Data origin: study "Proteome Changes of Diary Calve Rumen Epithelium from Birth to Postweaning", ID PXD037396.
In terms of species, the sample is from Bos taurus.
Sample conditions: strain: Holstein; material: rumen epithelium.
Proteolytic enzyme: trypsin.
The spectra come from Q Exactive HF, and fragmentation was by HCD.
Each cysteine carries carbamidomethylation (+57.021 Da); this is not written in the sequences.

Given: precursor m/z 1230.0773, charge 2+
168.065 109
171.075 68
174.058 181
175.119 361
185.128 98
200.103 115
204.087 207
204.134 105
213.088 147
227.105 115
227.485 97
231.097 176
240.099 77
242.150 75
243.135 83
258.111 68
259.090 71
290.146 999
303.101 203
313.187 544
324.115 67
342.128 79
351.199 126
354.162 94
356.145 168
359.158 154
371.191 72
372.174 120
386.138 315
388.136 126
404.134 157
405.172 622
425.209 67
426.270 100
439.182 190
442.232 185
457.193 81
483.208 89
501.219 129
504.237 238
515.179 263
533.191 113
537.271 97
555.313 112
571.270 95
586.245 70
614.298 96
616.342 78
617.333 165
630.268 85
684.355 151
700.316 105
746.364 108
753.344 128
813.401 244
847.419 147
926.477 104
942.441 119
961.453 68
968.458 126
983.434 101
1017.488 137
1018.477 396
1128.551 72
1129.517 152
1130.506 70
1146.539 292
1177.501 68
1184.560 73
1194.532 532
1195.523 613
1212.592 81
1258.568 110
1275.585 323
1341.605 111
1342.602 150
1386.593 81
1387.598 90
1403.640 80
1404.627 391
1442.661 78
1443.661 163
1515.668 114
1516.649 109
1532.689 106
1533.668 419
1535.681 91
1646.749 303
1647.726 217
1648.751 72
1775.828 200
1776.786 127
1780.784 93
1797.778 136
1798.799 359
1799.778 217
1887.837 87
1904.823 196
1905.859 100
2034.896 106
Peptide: IAQLEEELEEEQGNTELVN[Deamidated]DR
Probability: 99%
Close rivals: n/a
Calculated mass: 2458.1347 Da
Backbone bonds with an ion: 19 of 20
Measured neutral mass: 2458.140 Da
Stretches of unproven order: I1-A2
Annotation: y1 175.119 | b2 185.128 | AQ internal 200.103 | TE-H2O internal 213.088 | TE internal 231.097 | EQ-H2O internal 240.099 | QL internal 242.150 | LE internal 243.135 | EQ internal 258.111 | EE internal 259.090 | y2 290.146 | b3 313.187 | QLE internal 371.191 | LEE internal 372.174 | EEE internal 388.136 | y3 405.172 | b4 426.270 | AQLE internal 442.232 | LEEE internal 501.219 | y4 504.237 | b5 555.313 | y5 617.333 | b6 684.355 | y6 746.364 | b7 813.401 | y7 847.419 | b8 926.477 | y8 961.453 | y9 1018.477 | y10-NH3 1129.517 | y10 1146.539 | b10 1184.560 | y11-NH3 1258.568 | y11 1275.585 | y12-H2O 1386.593 | y12-NH3 1387.598 | y12 1404.627 | y13-H2O 1515.668 | y13-NH3 1516.649 | y13 1533.668 | y14 1646.749 | y16-NH3 1887.837 | y16 1904.823